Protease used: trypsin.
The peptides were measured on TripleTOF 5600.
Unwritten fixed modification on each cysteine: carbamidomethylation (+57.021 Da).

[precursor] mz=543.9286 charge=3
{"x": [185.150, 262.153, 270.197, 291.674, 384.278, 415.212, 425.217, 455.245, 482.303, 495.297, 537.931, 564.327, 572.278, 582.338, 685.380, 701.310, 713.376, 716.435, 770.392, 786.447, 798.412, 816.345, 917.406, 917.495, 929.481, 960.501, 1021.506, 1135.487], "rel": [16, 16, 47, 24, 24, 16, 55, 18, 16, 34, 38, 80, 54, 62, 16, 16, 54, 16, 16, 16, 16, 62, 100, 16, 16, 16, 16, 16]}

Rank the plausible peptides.
RIPQSMTDEFYSR [high]

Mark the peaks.
262.153	y2
270.197	b2
291.674	b5^2
425.217	y3
495.297	b4
537.931	precursor-H2O^3
564.327	b5-H2O
572.278	y4
582.338	b5
713.376	b6
816.345	y6
917.406	y7
1135.487	y9

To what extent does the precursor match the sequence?
The m/z should be 543.9278 in theory, so the error is +1.4 ppm.